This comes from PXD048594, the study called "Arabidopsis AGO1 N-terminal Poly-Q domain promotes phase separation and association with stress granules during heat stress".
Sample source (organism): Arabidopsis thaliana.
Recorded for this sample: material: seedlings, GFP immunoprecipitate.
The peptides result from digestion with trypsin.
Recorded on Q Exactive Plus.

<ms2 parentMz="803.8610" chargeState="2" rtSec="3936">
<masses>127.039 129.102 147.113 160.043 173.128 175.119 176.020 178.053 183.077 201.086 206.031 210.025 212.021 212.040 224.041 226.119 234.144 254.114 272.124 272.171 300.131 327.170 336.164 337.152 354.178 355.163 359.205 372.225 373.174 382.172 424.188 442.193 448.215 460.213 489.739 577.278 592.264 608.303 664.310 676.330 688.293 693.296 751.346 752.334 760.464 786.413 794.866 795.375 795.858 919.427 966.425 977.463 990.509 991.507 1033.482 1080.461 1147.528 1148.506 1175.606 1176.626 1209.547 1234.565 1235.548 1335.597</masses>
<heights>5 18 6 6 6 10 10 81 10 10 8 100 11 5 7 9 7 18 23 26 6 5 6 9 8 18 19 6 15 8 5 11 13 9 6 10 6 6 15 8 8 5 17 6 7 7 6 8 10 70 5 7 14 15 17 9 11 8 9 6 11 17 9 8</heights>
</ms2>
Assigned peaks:
* 175.119 = y1 +R
* 272.171 = y2 +P
* 359.205 = y3 +S
* 577.278 = y5 +SM
* 664.310 = y6 +S
* 751.346 = y7 +S
* 919.427 = y9 +PA
* 460.213 = y9++
* 1033.482 = y10 +N
* 1147.528 = y11 +N
* 1234.565 = y12 +S
* 1335.597 = y13 +T
* 201.086 = b2 +[Acetyl]-AS
* 272.124 = b3 +A
* 373.174 = b4 +T
* 688.293 = b7 +SNN
* 183.077 = b2-H2O
* 254.114 = b3-H2O
* 355.163 = b4-H2O
* 442.193 = b5-H2O
* 794.866 = p-H2O++
Assignment: [Acetyl]-ASATSNNPASSSMSPR, 0.99
Formula: C62H103N21O27S
Theoretical neutral mass: 1605.7053 Da
Precursor error: +1.3 ppm
Bond coverage: 12 of 15
Measured neutral mass: 1605.707 Da